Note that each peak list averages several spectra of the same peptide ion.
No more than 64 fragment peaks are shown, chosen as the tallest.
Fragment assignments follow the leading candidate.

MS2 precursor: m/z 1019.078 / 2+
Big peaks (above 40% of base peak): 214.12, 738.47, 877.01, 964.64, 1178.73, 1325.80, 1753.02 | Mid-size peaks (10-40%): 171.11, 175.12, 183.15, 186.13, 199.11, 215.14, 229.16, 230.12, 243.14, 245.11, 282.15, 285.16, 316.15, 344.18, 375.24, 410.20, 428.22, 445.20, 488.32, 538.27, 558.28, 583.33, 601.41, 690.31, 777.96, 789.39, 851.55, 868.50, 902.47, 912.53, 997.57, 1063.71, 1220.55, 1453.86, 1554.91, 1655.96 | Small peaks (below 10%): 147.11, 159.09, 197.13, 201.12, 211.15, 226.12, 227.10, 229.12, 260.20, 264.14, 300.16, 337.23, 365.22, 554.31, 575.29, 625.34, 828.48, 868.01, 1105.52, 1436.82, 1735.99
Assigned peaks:
- 175.12: y1+
- 375.24: y3+
- 488.32: y4+
- 601.41: y5+
- 738.47: y6+
- 851.55: y7+
- 964.64: y8+
- 1063.71: y9+
- 1178.73: y10+
- 1325.80: y11+
- 1453.86: y12+
- 1554.91: y13+
- 777.96: y13++
- 1655.96: y14+
- 1753.02: y15+
- 877.01: y15++
- 912.53: y16++
- 214.12: b2+
- 285.16: b3+
- 1735.99: y15-NH3+
- 868.01: y15-H2O++
- 868.50: y15-NH3++
- 186.13: a2+
- 171.11: PT-CO internal
- 199.11: PT internal
- 201.12: LS internal
- 230.12: TQ internal
- 282.15: PTT-H2O internal
- 300.16: PTT internal
- 428.22: PTTQ internal
- 575.29: PTTQF internal
- 690.31: PTTQFD internal
Rank 1: (+43.01)-GLAPTTQFDVLIHILSLR [0.99]
Matched intensity: 72%
From protein: Dye-decolorizing peroxidase YfeX (yfeX, P76536)
Position in protein: 85-102
Protein's organism: Escherichia coli
Order not fixed by the main ion series: G1-L2, S16-L17

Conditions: This sample is of Escherichia coli origin. Tandem mass spectra were obtained by HCD.